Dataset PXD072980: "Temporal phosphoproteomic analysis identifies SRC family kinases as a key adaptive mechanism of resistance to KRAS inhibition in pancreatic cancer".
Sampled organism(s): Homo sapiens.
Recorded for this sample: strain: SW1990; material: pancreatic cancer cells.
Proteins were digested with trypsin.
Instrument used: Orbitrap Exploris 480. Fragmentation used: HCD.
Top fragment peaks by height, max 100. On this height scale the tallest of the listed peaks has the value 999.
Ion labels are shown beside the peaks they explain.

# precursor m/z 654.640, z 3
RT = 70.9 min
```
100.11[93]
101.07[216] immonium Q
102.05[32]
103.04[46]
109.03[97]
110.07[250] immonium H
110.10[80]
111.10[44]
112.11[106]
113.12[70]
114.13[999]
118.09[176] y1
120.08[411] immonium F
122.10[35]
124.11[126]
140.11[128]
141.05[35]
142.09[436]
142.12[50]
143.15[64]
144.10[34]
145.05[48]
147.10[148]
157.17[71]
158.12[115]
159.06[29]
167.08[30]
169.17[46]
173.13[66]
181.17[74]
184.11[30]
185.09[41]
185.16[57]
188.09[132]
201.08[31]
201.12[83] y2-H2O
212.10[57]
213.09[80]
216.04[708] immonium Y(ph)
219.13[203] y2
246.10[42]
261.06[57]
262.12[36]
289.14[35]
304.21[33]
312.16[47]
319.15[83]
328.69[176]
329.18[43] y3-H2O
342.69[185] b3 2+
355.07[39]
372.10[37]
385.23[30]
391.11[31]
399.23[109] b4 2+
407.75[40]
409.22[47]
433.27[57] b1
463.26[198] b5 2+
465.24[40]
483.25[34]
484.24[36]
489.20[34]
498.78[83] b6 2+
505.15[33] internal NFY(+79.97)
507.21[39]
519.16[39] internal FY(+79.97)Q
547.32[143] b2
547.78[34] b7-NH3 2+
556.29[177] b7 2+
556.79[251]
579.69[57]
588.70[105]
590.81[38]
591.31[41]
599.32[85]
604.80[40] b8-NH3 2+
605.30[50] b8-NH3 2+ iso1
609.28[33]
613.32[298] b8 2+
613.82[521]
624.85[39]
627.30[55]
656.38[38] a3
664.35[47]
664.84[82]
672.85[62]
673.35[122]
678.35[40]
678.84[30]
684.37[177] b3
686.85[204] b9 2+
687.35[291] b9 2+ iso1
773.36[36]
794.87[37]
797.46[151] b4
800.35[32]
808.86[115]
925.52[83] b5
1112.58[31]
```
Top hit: (+304.21)-QNHLQADNFY(+79.97)QTV
ID confidence: 98%
Runners-up: none close
Matched intensity: 42%
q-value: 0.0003
Species: Homo sapiens
Observed mass: 1960.898 Da
Order not shown by the fragments: Y10-Q11